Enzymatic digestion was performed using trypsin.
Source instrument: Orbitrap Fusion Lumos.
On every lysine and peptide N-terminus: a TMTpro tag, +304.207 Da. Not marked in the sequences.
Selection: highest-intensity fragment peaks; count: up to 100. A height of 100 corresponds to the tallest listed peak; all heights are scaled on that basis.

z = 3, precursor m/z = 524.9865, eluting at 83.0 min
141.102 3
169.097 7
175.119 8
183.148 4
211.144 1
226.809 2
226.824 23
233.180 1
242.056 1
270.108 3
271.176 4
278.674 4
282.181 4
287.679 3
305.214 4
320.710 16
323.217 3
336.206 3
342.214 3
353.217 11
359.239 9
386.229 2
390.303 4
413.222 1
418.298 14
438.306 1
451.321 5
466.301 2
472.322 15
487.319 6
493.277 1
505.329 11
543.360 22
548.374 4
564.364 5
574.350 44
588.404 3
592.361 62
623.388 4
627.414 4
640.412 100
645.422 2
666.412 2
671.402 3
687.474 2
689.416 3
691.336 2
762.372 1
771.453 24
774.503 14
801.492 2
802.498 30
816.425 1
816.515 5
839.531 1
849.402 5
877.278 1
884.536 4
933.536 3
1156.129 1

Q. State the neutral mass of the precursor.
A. 1571.938 Da. Working: subtract the proton mass 1.00728 from the m/z, then multiply by 3.

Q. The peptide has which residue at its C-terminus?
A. Arginine, symbol R.

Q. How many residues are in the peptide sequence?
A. 12 residues long.

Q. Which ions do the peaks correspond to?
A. y1 (175.119) | y3 (359.239) | y4 (472.322) | y5 (543.360) | y6 (640.412) | y6++ (320.710) | y7 (771.453) | y7++ (386.229) | y8 (884.536) | b1 (418.298) | b2 (505.329) | b3 (592.361) | b4 (689.416) | b5 (802.498) | b6 (933.536) | y2-NH3 (271.176) | y3-NH3 (342.214) | y6-NH3 (623.388) | b2-H2O (487.319) | b3-H2O (574.350) | b4-H2O (671.402) | a1 (390.303) | a3 (564.364) | a5 (774.503) | internal PA-CO (141.102) | internal PA (169.097) | internal PI-CO (183.148) | internal PI (211.144) | internal PAI (282.181) | internal PAIA (353.217) | internal IMPA (413.222) | internal PAIAI (466.301) | intact tag (305.214)

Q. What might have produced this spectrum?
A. LSSPIMPAIAIR
Confidence: 99%
Alternatives: none
Likely interfering peptide: LLGVEIPPK, 3+, precursor 525.34. Ions: y1 (451.321) | y2 (548.374) | b3 (588.404) | y3 (645.422) | b4 (687.474) | b5 (816.515)